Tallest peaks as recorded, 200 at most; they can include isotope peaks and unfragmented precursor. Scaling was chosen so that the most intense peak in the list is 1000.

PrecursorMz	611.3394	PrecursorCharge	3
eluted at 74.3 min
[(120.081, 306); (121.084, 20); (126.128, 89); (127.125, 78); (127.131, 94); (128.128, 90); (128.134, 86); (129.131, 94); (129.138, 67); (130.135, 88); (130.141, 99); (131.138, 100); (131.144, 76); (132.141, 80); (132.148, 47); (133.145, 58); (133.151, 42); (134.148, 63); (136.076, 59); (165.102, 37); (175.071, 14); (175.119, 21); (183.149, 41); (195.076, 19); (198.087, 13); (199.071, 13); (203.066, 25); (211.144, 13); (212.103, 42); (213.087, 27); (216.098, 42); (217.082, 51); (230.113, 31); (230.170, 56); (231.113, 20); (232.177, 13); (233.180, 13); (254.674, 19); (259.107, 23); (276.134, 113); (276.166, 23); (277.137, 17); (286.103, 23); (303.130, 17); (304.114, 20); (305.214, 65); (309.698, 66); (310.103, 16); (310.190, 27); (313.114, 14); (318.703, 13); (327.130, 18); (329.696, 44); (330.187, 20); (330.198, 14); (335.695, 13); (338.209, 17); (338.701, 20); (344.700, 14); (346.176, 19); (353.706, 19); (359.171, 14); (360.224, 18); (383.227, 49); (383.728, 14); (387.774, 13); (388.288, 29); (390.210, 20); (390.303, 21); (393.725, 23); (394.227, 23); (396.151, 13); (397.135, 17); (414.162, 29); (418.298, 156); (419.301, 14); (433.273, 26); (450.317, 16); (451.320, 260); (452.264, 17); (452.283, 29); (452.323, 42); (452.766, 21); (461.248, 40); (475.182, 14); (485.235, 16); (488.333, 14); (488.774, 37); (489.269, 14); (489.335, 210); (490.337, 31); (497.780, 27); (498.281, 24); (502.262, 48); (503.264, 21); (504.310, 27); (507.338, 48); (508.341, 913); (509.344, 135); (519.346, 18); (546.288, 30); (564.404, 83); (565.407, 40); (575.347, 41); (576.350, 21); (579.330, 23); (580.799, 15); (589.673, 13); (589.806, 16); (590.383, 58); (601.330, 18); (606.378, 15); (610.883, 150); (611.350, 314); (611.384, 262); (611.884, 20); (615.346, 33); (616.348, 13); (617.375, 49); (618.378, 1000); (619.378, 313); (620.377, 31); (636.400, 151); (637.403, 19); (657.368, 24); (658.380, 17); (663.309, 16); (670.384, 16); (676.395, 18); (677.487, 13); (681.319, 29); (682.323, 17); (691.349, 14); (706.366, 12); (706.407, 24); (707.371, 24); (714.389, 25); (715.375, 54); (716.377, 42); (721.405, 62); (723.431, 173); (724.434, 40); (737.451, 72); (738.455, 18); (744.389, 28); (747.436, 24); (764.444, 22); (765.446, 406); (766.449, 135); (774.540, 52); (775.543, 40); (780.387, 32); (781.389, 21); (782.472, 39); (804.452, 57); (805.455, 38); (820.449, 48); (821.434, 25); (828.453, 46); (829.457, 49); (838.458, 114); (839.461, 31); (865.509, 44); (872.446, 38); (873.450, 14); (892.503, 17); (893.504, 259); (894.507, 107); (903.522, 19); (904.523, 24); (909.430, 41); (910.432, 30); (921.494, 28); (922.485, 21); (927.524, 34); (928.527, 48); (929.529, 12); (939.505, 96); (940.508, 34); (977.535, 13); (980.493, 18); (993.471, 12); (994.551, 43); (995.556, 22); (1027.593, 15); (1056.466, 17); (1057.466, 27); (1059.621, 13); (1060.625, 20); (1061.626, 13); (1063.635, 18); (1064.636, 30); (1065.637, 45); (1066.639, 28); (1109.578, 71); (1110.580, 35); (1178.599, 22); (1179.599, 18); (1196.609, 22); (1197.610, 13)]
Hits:
1) [TMTpro]-LAEFQTDSQGK[TMTpro]	0.99
Modified residues: a TMTpro tag on the N-terminus and a TMTpro tag on K11
Formula: C68[13C]14H132N16[15N]4O26
Calculated monoisotopic mass: 1830.9973 Da
Error: -0.5 ppm
Matched intensity: 66%
Cleavages seen: 10 of 10
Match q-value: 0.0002
From protein: Dipeptidyl peptidase 9 (DPP9, Q86TI2)
Position in protein: 319-329
Protein's organism: Homo sapiens
Annotation: 120.081 F immonium, 121.084 F immonium M+1, 126.128 tag reporter, 127.125 tag reporter, 127.131 tag reporter, 128.128 tag reporter, 128.134 tag reporter, 129.131 tag reporter, 129.138 tag reporter, 130.135 tag reporter, 130.141 tag reporter, 131.138 tag reporter, 131.144 tag reporter, 132.141 tag reporter, 132.148 tag reporter, 133.145 tag reporter, 133.151 tag reporter, 134.148 tag reporter, 175.071 int. DS-CO, 198.087 int. SQ-H2O, 199.071 int. TD-H2O, 203.066 int. DS, 212.103 int. QT-H2O, 216.098 int. SQ, 217.082 int. TD, 230.113 int. QT, 254.674 y2++, 276.134 int. FQ, 277.137 int. FQ M+1, 286.103 int. TDS-H2O, 304.114 int. TDS, 305.214 intact tag, 310.190 y3-NH3++, 318.703 y3++, 353.706 y4-NH3++, 390.303 a1, 418.298 b1, 419.301 b1 M+1, 451.320 y1, 452.323 y1 M+1, 461.248 y6-H2O++, 489.335 b2, 490.337 b2 M+1, 508.341 y2, 509.344 y2 M+1, 590.383 a3, 618.378 b3, 619.378 b3 M+1, 620.377 b3 M+2, 636.400 y3, 637.403 y3 M+1, 706.407 y4-NH3, 723.431 y4, 724.434 y4 M+1, 737.451 a4, 738.455 a4 M+1, 747.436 b4-H2O, 765.446 b4, 766.449 b4 M+1, 820.449 y5-H2O, 821.434 y5-NH3, 838.458 y5, 839.461 y5 M+1, 865.509 a5, 893.504 b5, 894.507 b5 M+1, 921.494 y6-H2O, 922.485 y6-NH3, 939.505 y6, 940.508 y6 M+1, 994.551 b6, 995.556 b6 M+1, 1109.578 b7, 1110.580 b7 M+1, 1178.599 b8-H2O, 1179.599 b8-H2O M+1, 1196.609 b8, 1197.610 b8 M+1

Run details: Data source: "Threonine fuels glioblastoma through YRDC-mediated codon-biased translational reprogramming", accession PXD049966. Organism: Homo sapiens. Recorded for this sample: strain: GSC456; material: glioblastoma stem cells; health: glioblastoma; fraction: 04. The digesting enzyme was trypsin. Instrument: Orbitrap Fusion Lumos (fragmentation by HCD).